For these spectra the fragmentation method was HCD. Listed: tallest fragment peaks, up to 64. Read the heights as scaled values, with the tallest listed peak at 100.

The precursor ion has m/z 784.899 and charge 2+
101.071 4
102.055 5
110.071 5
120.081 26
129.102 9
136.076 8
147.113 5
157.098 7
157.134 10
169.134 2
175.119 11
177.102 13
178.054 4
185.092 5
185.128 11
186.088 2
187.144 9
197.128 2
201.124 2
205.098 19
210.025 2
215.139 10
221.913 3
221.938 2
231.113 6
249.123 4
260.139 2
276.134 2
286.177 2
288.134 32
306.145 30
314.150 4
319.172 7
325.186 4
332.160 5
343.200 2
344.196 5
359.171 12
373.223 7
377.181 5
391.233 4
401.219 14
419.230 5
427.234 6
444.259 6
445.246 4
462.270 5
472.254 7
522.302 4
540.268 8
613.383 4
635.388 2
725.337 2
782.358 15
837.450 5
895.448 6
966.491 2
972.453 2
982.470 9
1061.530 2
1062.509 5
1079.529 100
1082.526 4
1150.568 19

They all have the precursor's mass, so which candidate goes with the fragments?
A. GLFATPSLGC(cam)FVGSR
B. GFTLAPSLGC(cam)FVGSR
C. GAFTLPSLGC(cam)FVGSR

GFTLAPSLGC(cam)FVGSR, option B. b and y ions with a match: 8 for A, 12 for B and 10 for C.

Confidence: 99%
Assigned peaks: {"imm(F)": 120.081, "internal-VG-CO": 129.102, "internal-VG": 157.098, "internal-LA-CO": 157.134, "y(1)": 175.119, "a(2)": 177.102, "internal-PS": 185.092, "internal-LA": 185.128, "internal-TL-CO": 187.144, "internal-TL-H2O": 197.128, "internal-SL": 201.124, "b(2)": 205.098, "internal-TL": 215.139, "internal-FT-H2O": 231.113, "internal-FT": 249.123, "internal-TLA": 286.177, "b(3)-H2O": 288.134, "b(3)": 306.145, "y(3)": 319.172, "a(4)": 391.233, "b(4)-H2O": 401.219, "b(4)": 419.230, "b(5)-H2O": 472.254, "y(10)(2+)": 540.268, "y(6)": 725.337, "y(7)": 782.358, "y(8)": 895.448, "y(9)": 982.470, "y(10)-H2O": 1061.530, "y(10)-NH3": 1062.509, "y(10)": 1079.529, "y(11)": 1150.568}